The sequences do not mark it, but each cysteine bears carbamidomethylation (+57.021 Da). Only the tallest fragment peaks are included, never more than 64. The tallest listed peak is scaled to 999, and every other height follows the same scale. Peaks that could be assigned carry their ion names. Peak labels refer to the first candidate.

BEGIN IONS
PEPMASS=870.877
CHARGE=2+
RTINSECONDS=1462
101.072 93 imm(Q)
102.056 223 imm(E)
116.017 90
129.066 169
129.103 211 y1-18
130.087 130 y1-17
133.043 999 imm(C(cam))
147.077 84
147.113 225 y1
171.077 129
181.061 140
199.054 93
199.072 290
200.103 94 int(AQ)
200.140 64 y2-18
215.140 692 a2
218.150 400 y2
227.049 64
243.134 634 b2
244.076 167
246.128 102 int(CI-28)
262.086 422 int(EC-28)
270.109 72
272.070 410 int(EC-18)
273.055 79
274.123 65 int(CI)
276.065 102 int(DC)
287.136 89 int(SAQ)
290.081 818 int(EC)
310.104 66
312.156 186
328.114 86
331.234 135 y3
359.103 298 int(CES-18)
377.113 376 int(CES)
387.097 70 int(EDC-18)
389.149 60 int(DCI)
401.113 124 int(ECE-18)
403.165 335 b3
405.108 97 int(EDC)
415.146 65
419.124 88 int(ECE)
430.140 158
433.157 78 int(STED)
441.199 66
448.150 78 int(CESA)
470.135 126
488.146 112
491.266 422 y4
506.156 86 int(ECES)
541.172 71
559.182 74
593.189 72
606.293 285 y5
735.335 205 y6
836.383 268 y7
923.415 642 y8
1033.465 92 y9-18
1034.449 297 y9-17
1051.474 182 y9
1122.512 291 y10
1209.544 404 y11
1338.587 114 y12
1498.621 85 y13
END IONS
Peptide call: IECESAQSTEDCIAK (firm)
Explained intensity: 82%; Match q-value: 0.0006; Precursor neutral mass: 1739.739 Da; Termini: one end was not made by the enzyme

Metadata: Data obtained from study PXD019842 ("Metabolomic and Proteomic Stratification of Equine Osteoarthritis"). The sample is from Equus caballus. The sample: material: synovial fluid; extract: native (no depletion). The proteins had been digested by trypsin. Acquisition was done on Q Exactive.